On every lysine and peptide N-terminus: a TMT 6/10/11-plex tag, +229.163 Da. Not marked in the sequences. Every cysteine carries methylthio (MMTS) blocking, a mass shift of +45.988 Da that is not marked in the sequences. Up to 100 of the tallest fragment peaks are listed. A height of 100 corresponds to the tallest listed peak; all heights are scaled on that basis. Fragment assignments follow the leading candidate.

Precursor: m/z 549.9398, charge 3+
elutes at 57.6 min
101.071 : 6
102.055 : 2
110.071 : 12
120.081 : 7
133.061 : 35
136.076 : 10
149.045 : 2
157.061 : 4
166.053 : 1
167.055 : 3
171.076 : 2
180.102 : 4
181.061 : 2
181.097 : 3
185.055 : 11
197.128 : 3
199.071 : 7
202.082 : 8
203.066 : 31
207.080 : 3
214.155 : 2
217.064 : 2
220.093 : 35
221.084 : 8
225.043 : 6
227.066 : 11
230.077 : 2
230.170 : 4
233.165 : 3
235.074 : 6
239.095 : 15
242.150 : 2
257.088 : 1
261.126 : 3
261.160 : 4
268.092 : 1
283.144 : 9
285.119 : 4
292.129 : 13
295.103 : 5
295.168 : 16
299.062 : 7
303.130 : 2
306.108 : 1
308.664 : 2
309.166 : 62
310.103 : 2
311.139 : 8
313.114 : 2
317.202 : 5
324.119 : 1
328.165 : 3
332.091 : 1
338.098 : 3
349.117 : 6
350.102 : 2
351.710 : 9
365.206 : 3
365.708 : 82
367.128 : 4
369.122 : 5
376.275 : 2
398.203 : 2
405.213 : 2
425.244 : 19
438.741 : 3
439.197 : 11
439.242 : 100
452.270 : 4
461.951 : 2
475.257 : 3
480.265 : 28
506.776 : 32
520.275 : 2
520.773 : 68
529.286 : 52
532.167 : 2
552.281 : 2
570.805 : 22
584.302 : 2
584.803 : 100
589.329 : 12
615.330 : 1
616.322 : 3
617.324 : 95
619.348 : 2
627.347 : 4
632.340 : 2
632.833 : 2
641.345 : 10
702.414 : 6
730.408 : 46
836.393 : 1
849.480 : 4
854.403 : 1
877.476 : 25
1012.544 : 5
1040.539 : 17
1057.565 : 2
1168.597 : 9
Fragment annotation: {"584.803": "b7++", "439.242": "b5++", "617.324": "b3", "365.708": "b4++", "520.773": "b6++", "309.166": "b3++", "730.408": "b4", "133.061": "y1", "220.093": "y2", "203.066": "y2-NH3", "480.265": "b2", "877.476": "b5", "1040.539": "b6", "292.129": "internal YQ", "589.329": "a3", "110.071": "H immonium", "439.197": "internal FYQ", "136.076": "Y immonium", "641.345": "b8++", "283.144": "internal FY-CO", "1168.597": "b7", "311.139": "internal FY", "202.082": "y2-H2O", "120.081": "F immonium", "235.074": "internal M(ox)S", "702.414": "a4", "101.071": "Q immonium", "349.117": "y3-H2O", "1012.544": "a6", "317.202": "b1", "452.270": "a2", "230.170": "cleaved tag", "261.160": "internal IF", "367.128": "y3", "849.480": "a5", "261.126": "internal IM(ox)", "207.080": "internal M(ox)S-CO", "233.165": "internal IF-CO", "552.281": "internal IFYQ", "405.213": "internal YQI", "242.150": "internal QI", "214.155": "internal QI-CO", "632.833": "b8-NH3++", "303.130": "y3-CH4SO", "217.064": "internal M(ox)S-H2O", "350.102": "y3-NH3", "632.340": "b8-H2O++", "854.403": "y7-CH4SO"}
Candidate sequences:
- SYHIFYQIM(ox)SN [99%]
Modified residues: oxidation on M9
Monoisotopic mass: 1646.7966 Da
Explained intensity: 75%
Bonds covered: 10 of 10
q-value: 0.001
Peptide ends: one end was not made by the enzyme
Order not fixed by the main ion series: none

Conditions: Sample: Mus musculus. Digest: trypsin. MS used: Orbitrap Fusion Lumos.